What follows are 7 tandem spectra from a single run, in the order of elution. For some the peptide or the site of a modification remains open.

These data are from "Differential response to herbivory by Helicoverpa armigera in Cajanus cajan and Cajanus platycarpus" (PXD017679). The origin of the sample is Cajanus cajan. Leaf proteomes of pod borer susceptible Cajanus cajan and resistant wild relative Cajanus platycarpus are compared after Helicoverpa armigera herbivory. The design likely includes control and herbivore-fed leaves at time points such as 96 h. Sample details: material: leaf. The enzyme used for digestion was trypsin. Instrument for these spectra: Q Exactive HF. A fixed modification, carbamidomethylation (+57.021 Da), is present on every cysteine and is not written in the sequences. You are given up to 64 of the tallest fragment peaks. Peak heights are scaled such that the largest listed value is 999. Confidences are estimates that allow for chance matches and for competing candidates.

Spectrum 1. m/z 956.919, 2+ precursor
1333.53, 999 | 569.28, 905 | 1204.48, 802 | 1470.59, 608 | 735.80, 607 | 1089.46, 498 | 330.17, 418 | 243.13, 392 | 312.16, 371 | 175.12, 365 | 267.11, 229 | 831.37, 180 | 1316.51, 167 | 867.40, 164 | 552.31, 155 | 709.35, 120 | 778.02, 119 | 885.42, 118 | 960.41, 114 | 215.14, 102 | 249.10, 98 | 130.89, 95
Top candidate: IESLHEDEEFDQHQ(+0.98)R
ID confidence: 65%
Next best: IESLHEDEEFDQ(+0.98)HQR (confidence 35%)
The doubt is over which residue is modified.
Explained peaks under the best match:
1333.53, 999 y(10) | 569.28, 905 y(4) | 1204.48, 802 y(9) | 1470.59, 608 y(11) | 735.80, 607 y(11)(2+) | 1089.46, 498 y(8) | 330.17, 418 b(3) | 243.13, 392 b(2) | 312.16, 371 b(3)-H2O | 175.12, 365 y(1) | 267.11, 229 int HE | 831.37, 180 y(6) | 1316.51, 167 y(10)-NH3 | 867.40, 164 unknown | 552.31, 155 unknown | 709.35, 120 b(6) | 778.02, 119 unknown | 885.42, 118 unknown | 960.41, 114 y(7) | 215.14, 102 a(2) | 249.10, 98 int HE-H2O | 130.89, 95 unknown

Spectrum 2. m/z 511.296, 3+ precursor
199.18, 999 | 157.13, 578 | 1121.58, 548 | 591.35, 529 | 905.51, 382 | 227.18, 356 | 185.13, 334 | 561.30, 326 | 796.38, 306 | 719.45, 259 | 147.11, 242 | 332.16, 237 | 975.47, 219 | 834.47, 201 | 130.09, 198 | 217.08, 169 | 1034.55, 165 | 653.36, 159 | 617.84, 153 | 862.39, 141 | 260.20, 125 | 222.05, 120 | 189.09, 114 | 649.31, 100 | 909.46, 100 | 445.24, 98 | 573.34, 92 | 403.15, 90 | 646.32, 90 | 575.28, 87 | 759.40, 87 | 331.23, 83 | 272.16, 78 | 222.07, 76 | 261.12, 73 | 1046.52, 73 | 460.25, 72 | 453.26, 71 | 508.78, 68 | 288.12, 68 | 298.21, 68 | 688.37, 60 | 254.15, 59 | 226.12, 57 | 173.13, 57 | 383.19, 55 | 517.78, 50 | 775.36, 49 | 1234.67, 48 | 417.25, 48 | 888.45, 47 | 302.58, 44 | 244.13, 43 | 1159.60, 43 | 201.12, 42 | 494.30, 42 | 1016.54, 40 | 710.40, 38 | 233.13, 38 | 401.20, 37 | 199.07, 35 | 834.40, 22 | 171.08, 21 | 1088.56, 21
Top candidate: no reliable match

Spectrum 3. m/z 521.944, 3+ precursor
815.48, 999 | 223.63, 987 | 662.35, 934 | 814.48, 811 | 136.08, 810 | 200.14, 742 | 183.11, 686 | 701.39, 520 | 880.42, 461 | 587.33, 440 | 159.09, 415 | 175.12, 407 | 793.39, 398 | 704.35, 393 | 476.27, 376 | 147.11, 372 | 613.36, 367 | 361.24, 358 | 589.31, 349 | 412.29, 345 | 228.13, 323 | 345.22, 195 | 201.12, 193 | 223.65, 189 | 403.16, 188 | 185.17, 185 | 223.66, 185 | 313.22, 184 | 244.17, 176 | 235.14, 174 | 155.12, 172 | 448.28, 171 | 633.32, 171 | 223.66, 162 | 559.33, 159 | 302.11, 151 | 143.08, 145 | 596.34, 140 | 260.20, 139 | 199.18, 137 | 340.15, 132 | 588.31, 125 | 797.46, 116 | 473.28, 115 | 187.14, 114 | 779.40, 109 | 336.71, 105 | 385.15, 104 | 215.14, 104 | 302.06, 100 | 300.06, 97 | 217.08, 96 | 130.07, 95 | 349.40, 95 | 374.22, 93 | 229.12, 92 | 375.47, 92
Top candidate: K(+14.02)AVVSNASMWDTLK
ID confidence: 75%
Explained peaks:
815.48, 999 unknown | 223.63, 987 unknown | 662.35, 934 y(5) | 814.48, 811 unknown | 136.08, 810 unknown | 200.14, 742 unknown | 183.11, 686 unknown | 701.39, 520 unknown | 880.42, 461 y(7) | 587.33, 440 unknown | 159.09, 415 immonium W | 175.12, 407 unknown | 793.39, 398 y(6) | 704.35, 393 unknown | 476.27, 376 y(4) | 147.11, 372 y(1) | 613.36, 367 b(6) | 361.24, 358 y(3) | 589.31, 349 unknown | 412.29, 345 b(4) | 228.13, 323 unknown | 345.22, 195 unknown | 201.12, 193 unknown | 223.65, 189 unknown | 403.16, 188 int WDT | 185.17, 185 unknown | 223.66, 185 unknown | 313.22, 184 b(3) | 244.17, 176 unknown | 235.14, 174 unknown | 155.12, 172 unknown | 448.28, 171 unknown | 633.32, 171 unknown | 223.66, 162 unknown | 559.33, 159 unknown | 302.11, 151 unknown | 143.08, 145 unknown | 596.34, 140 b(6)-NH3 | 260.20, 139 y(2) | 199.18, 137 unknown | 340.15, 132 unknown | 588.31, 125 unknown | 797.46, 116 unknown | 473.28, 115 unknown | 187.14, 114 unknown | 779.40, 109 unknown | 336.71, 105 unknown | 385.15, 104 int WDT-H2O | 215.14, 104 unknown | 302.06, 100 unknown | 300.06, 97 unknown | 217.08, 96 unknown | 130.07, 95 unknown | 349.40, 95 unknown | 374.22, 93 unknown | 229.12, 92 unknown | 375.47, 92 unknown

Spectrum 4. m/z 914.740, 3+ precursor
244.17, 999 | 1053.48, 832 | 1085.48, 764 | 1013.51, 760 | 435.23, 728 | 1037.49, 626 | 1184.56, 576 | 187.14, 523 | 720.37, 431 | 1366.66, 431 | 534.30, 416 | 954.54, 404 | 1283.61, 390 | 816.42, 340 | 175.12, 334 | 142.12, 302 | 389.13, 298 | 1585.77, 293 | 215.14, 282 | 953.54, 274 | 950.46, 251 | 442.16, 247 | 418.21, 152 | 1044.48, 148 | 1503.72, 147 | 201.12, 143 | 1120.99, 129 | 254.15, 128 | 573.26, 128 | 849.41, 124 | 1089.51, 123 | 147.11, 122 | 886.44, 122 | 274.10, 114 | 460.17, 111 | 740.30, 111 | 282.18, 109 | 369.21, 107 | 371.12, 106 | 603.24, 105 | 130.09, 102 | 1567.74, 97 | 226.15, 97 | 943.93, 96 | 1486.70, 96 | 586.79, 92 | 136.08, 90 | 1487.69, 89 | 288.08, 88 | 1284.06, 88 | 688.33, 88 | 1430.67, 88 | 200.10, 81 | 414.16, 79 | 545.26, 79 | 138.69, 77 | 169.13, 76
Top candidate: ITGDDAPGETW(+31.99)HM(+15.99)VFSTEGEVPYR
ID confidence: 85%
Mods: dioxidation on W11 and oxidation on M13; Cleavages seen: 13 of 23
Explained peaks:
244.17, 999 a(3) | 1053.48, 832 y(18)-CH4SO(2+) | 1085.48, 764 y(18)(2+) | 1013.51, 760 unknown | 435.23, 728 y(3) | 1037.49, 626 y(9) | 1184.56, 576 y(10) | 187.14, 523 a(2) | 720.37, 431 y(6) | 1366.66, 431 y(12)-CH4SO | 534.30, 416 y(4) | 954.54, 404 unknown | 1283.61, 390 unknown | 816.42, 340 unknown | 175.12, 334 y(1) | 142.12, 302 unknown | 389.13, 298 int TGDD | 1585.77, 293 unknown | 215.14, 282 b(2) | 953.54, 274 unknown | 950.46, 251 y(8) | 442.16, 247 unknown | 418.21, 152 y(3)-NH3 | 1044.48, 148 unknown | 1503.72, 147 y(13)-CH4SO | 201.12, 143 unknown | 1120.99, 129 y(19)(2+) | 254.15, 128 b(3)-H2O | 573.26, 128 unknown | 849.41, 124 y(7) | 1089.51, 123 unknown | 147.11, 122 unknown | 886.44, 122 unknown | 274.10, 114 int TGD | 460.17, 111 unknown | 740.30, 111 int PGETW(+31.99)H | 282.18, 109 unknown | 369.21, 107 unknown | 371.12, 106 unknown | 603.24, 105 int PGETW(+31.99) | 130.09, 102 unknown | 1567.74, 97 unknown | 226.15, 97 unknown | 943.93, 96 y(15)(2+) | 1486.70, 96 unknown | 586.79, 92 unknown | 136.08, 90 immonium Y | 1487.69, 89 unknown | 288.08, 88 int GDD | 1284.06, 88 unknown | 688.33, 88 unknown | 1430.67, 88 y(12) | 200.10, 81 unknown | 414.16, 79 unknown | 545.26, 79 unknown | 138.69, 77 unknown | 169.13, 76 unknown

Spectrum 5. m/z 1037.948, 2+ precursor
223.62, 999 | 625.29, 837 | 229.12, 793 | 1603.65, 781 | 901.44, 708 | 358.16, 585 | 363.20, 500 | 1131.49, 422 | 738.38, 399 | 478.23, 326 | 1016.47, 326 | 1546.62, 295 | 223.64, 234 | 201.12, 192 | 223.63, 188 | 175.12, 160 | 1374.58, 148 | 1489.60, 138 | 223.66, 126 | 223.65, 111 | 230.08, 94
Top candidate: VEELGGDNEDDYIFDSTR picked at isotope +1
ID confidence: 99%
Mods: none; Cleavages seen: 14 of 17
Explained peaks:
223.62, 999 unknown | 625.29, 837 y(5) | 229.12, 793 b(2) | 1603.65, 781 y(14) | 901.44, 708 y(7) | 358.16, 585 b(3) | 363.20, 500 y(3) | 1131.49, 422 y(9) | 738.38, 399 y(6) | 478.23, 326 y(4) | 1016.47, 326 y(8) | 1546.62, 295 y(13) | 223.64, 234 unknown | 201.12, 192 a(2) | 223.63, 188 unknown | 175.12, 160 y(1) | 1374.58, 148 y(11) | 1489.60, 138 y(12) | 223.66, 126 unknown | 223.65, 111 unknown | 230.08, 94 int DN

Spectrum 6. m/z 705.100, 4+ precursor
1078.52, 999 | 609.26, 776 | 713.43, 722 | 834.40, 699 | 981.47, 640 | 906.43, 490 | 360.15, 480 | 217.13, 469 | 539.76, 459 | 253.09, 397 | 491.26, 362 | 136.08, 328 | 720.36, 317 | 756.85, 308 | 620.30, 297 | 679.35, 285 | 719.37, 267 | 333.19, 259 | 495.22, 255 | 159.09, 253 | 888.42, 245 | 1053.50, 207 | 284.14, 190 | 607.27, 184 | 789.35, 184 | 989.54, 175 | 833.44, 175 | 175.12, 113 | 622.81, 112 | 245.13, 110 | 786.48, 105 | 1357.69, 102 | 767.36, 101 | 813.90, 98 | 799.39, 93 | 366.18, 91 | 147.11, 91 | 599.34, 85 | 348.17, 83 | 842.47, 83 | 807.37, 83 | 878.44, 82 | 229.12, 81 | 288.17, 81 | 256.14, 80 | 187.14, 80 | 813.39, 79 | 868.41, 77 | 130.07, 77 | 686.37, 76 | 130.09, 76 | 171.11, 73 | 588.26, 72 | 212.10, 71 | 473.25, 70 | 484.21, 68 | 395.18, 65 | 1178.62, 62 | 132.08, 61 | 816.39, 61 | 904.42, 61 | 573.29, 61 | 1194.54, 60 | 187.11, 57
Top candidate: HDLENPTVFSKEDLLPFDVEGTWK picked at isotope +1
ID confidence: 99%
Mods: none; Cleavages seen: 17 of 23
Explained peaks:
1078.52, 999 y(9) | 609.26, 776 b(5) | 713.43, 722 unknown | 834.40, 699 y(7) | 981.47, 640 y(8) | 906.43, 490 b(8) | 360.15, 480 int PFD | 217.13, 469 int PF-CO | 539.76, 459 y(9)(2+) | 253.09, 397 b(2) | 491.26, 362 y(4) | 136.08, 328 unknown | 720.36, 317 unknown | 756.85, 308 b(13)(2+) | 620.30, 297 y(5) | 679.35, 285 unknown | 719.37, 267 y(6) | 333.19, 259 y(2) | 495.22, 255 b(4) | 159.09, 253 immonium W | 888.42, 245 b(8)-H2O | 1053.50, 207 b(9) | 284.14, 190 unknown | 607.27, 184 unknown | 789.35, 184 b(7)-H2O | 989.54, 175 unknown | 833.44, 175 unknown | 175.12, 113 unknown | 622.81, 112 unknown | 245.13, 110 int PF | 786.48, 105 unknown | 1357.69, 102 unknown | 767.36, 101 unknown | 813.90, 98 b(14)(2+) M+1 | 799.39, 93 unknown | 366.18, 91 b(3) | 147.11, 91 y(1) | 599.34, 85 unknown | 348.17, 83 b(3)-H2O | 842.47, 83 unknown | 807.37, 83 b(7) | 878.44, 82 unknown | 229.12, 81 int DL | 288.17, 81 unknown | 256.14, 80 unknown | 187.14, 80 unknown | 813.39, 79 b(14)(2+) | 868.41, 77 unknown | 130.07, 77 unknown | 686.37, 76 unknown | 130.09, 76 y(1)-NH3 | 171.11, 73 unknown | 588.26, 72 int PFDVE | 212.10, 71 int NP | 473.25, 70 y(4)-H2O | 484.21, 68 unknown | 395.18, 65 b(7)-H2O(2+) | 1178.62, 62 unknown | 132.08, 61 unknown | 816.39, 61 y(7)-H2O | 904.42, 61 unknown | 573.29, 61 unknown | 1194.54, 60 unknown | 187.11, 57 unknown

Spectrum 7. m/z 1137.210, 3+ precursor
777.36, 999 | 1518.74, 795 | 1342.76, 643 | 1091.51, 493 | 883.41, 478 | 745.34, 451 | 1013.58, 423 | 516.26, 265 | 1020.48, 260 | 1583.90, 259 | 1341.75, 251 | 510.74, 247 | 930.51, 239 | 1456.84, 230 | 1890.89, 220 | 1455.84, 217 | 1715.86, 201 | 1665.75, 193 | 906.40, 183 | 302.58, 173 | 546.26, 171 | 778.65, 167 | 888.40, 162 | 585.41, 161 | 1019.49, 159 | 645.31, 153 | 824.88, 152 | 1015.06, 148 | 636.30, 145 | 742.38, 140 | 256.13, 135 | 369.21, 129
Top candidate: RLMDYGFHAPTMSWPVPGTLMIEPTESESK picked at isotope +2
ID confidence: 90%
Mods: none; Cleavages seen: 9 of 29
Explained peaks:
777.36, 999 y(7) | 1518.74, 795 y(14) | 1342.76, 643 unknown | 1091.51, 493 b(9) | 883.41, 478 b(7) | 745.34, 451 b(13)-H2O(2+) | 1013.58, 423 unknown | 516.26, 265 b(4) | 1020.48, 260 b(8) | 1583.90, 259 unknown | 1341.75, 251 unknown | 510.74, 247 b(8)(2+) | 930.51, 239 unknown | 1456.84, 230 unknown | 1890.89, 220 unknown | 1455.84, 217 unknown | 1715.86, 201 unknown | 1665.75, 193 unknown | 906.40, 183 y(8) | 302.58, 173 unknown | 546.26, 171 b(9)(2+) | 778.65, 167 unknown | 888.40, 162 y(8)-H2O | 585.41, 161 unknown | 1019.49, 159 y(9) | 645.31, 153 b(11)(2+) | 824.88, 152 unknown | 1015.06, 148 unknown | 636.30, 145 b(11)-H2O(2+) | 742.38, 140 unknown | 256.13, 135 int PGT | 369.21, 129 int PGTL